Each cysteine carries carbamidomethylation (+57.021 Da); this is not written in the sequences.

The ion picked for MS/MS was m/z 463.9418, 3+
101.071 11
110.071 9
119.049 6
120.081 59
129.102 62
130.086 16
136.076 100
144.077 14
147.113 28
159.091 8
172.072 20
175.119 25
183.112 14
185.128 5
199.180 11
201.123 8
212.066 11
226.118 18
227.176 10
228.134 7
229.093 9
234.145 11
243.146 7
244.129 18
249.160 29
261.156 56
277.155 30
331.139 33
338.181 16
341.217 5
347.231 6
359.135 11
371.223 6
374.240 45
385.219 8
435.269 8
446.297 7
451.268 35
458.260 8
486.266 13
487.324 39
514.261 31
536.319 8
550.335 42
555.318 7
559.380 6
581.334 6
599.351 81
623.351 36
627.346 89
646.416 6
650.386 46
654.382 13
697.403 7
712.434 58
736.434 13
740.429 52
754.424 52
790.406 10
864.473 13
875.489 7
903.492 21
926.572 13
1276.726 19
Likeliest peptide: IDRELLYLLNK
Confidence: 99%
Modified residues: none; Chemical formula: C64H108N16O18; Precursor error: +0.6 ppm; Intensity explained: 54%; Backbone bonds with an ion: 9 of 10; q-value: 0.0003; Order taken from the database: D2-R3
Peaks accounted for: y1 = 147.113, y2 = 261.156, y3 = 374.240, y4 = 487.324, y5 = 650.386, y10 = 1276.726, b3 = 385.219, b4 = 514.261, b5 = 627.346, b6 = 740.429, b7 = 903.492, y1-18 = 129.102, y1-17 = 130.086, y2-18 = 243.146, y2-17 = 244.129, a2 = 201.123, a4 = 486.266, a5 = 599.351, a6 = 712.434, int(LLN) = 341.217, immonium Y = 136.076

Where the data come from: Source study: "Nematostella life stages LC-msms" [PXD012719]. Organism of origin: Nematostella vectensis. Digestion of the proteins employed trypsin. The mass spectrometer used for acquisition was Q Exactive. Fragment peaks have been charge-reduced to 1+ wherever their charge could be determined.